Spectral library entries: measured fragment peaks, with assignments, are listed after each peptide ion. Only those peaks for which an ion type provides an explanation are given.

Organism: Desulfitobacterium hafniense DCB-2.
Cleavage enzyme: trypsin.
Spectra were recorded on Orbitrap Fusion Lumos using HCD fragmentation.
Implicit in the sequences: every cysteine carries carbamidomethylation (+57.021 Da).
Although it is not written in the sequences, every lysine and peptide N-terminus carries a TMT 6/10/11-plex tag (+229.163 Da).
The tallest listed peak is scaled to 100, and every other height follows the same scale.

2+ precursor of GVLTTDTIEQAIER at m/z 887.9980
112.088 4 immonium R-NH3
158.094 8 y1-NH3
175.120 68 y1
187.146 6 int LT-CO
200.104 5 int QA
215.141 10 int LT
217.083 6 int TD
230.172 46 tag ion
240.100 11 int EQ-H2O
243.136 10 int IE
258.110 6 int EQ
259.199 16 a1
287.137 14 y2-NH3
287.194 62 b1
300.121 8 int TTD-H2O
304.164 10 y2
311.137 10 int EQA-H2O
313.189 6 int QAI
318.132 7 int TTD
329.148 8 int EQA
358.268 63 a2
371.195 4 int IEQ
386.264 70 b2
400.222 6 y3-NH3
417.249 9 y3
419.181 7 int TTDT
431.217 4 int LTTD
442.233 6 int IEQA
471.260 4 y4-NH3
471.354 14 a3
488.286 14 y4
499.349 43 b3
572.402 6 a4
582.386 7 b4-H2O
598.335 6 y5-H2O
599.319 8 y5-NH3
600.397 28 b4
616.346 40 y5
683.435 4 b5-H2O
701.445 13 b5
745.389 11 y6
798.462 4 b6-H2O
816.473 81 b6
858.474 12 y7
878.992 7 p-H2O²⁺
899.511 26 b7-H2O
917.521 59 b7
941.513 5 y8-H2O
959.522 100 y8
1002.611 7 a8
1012.595 9 b8-H2O
1030.606 24 b8
1057.523 5 y9-NH3
1074.550 19 y9
1131.656 3 a9
1159.649 35 b9
1175.598 26 y10
1258.636 4 y11-H2O
1276.646 38 y11
1287.708 14 b10
1358.746 8 b11
1389.730 36 y12
1488.799 10 y13
Conf.: almost certain

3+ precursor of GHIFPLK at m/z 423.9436
110.072 12 immonium H
120.082 84 immonium F
183.150 21 int PL-CO
211.145 4 int PL
212.630 16 b2²⁺
230.172 62 tag ion
259.198 8 a1
269.173 3 b3²⁺
287.193 50 b1
293.712 12 y3²⁺
359.252 3 y1-NH3
376.278 100 y1
396.258 78 a2
471.353 2 y2-H2O
489.363 71 y2
509.343 25 a3
537.338 40 b3
568.405 2 y3-H2O
586.416 72 y3
656.411 3 a4
684.407 4 b4
733.484 4 y4
Conf.: almost certain

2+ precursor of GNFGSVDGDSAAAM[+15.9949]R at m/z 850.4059
158.093 8 y1-NH3
175.120 40 y1
230.116 6 int SAA
230.172 89 tag ion
287.194 13 b1
319.144 5 int NFG
373.243 14 a2
401.238 24 b2
520.313 26 a3
548.307 12 b3
558.304 81 y6-CH4SO
605.332 17 b4
664.368 12 a5
674.351 8 b5-H2O
692.362 21 b5
730.353 66 y8-CH4SO
763.436 14 a6
791.431 10 b6
818.405 100 p-CH4SO²⁺
845.380 10 y9-CH4SO
906.459 54 b7
1078.508 39 b9
1088.504 20 y12-CH4SO
1137.550 7 a10
1147.538 20 b10-H2O
1165.538 11 b10
1208.583 7 a11
1235.576 8 y13-CH4SO
1236.576 15 b11
Conf.: almost certain

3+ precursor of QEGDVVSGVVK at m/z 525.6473
102.056 15 immonium E
230.172 89 tag ion
244.131 6 int VSG
358.232 9 b1
376.279 100 y1
475.348 59 y2
487.275 6 b2
574.417 7 y3
631.439 14 y4
659.324 92 b4
718.471 24 y5
730.397 6 a5
758.393 47 b5
857.463 8 b6
1001.514 10 b8
Conf.: almost certain